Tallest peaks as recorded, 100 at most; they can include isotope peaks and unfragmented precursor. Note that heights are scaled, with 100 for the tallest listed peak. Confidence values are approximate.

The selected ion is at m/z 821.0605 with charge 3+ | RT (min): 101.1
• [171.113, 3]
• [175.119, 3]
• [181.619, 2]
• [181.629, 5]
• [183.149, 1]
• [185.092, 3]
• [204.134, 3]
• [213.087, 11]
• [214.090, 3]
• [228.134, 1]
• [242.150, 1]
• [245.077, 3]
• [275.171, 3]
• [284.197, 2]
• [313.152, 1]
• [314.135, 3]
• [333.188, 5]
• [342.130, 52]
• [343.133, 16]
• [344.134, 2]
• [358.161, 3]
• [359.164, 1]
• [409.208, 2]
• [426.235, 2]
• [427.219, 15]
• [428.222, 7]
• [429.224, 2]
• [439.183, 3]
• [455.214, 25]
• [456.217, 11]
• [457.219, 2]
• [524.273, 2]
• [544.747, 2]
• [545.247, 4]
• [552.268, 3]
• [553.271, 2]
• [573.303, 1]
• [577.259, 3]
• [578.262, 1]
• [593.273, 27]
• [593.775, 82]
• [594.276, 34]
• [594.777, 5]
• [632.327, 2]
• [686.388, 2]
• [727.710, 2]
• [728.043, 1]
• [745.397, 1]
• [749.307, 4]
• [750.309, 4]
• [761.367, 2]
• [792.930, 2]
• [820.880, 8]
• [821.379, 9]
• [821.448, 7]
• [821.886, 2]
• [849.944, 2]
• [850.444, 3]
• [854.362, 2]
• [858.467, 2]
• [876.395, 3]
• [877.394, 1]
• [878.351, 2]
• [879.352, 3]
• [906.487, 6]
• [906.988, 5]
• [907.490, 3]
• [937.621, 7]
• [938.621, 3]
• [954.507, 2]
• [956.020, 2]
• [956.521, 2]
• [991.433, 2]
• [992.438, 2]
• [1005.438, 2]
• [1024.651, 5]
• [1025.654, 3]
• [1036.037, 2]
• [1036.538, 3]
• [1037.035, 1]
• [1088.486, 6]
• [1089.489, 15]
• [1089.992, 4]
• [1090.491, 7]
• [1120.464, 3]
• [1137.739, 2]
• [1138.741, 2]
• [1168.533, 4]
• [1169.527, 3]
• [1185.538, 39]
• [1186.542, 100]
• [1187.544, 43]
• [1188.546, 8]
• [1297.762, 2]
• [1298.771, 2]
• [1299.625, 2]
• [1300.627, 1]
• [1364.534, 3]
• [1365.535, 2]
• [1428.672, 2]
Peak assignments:
204.134: y2 +GK
275.171: y3 +A
632.327: y6 +DEL
761.367: y7 +E
876.395: y8 +D
1005.438: y9 +E
1120.464: y10 +D
1364.534: y12 +DE
1089.489: y19(2+)
171.113: b2 +GI
284.197: b3 +I
877.394: y8 13C
1089.992: y19(2+) 13C
1090.491: y19(2+) 13C2
1365.535: y12 13C
Possible sequences:
1. GIIPTNLFLQDEDEDEDELAGK: highly likely
PTMs: none
Formula: C106H165N25O42
Precursor mass error: +2.1 ppm
Matched intensity: 7%
Measured neutral mass: 2460.160 Da
Probably co-isolated: NAGTC[Carbamidomethyl]LSPAVIVGLLR, 2+, precursor 820.96. Ions: y1 175.119, y9 937.621, y10 1024.651, y11 1137.739, y12 1297.762

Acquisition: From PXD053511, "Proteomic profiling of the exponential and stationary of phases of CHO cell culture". Sampled organism(s): Cricetulus griseus. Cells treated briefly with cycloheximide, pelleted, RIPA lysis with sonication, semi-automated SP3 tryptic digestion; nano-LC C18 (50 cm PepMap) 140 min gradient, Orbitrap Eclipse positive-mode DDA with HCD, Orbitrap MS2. Experimental condition: strain: CHO-K1GS (non-antibody producing); material: cell pellet; medium: CD FortiCHO with 4 mM L-glutamine; treatment: cycloheximide before harvest; dose: 100 µg/ml for 5 min; time: 96 h (exponential phase). Proteolytic enzyme: trypsin. Instrument: Orbitrap Eclipse, HCD.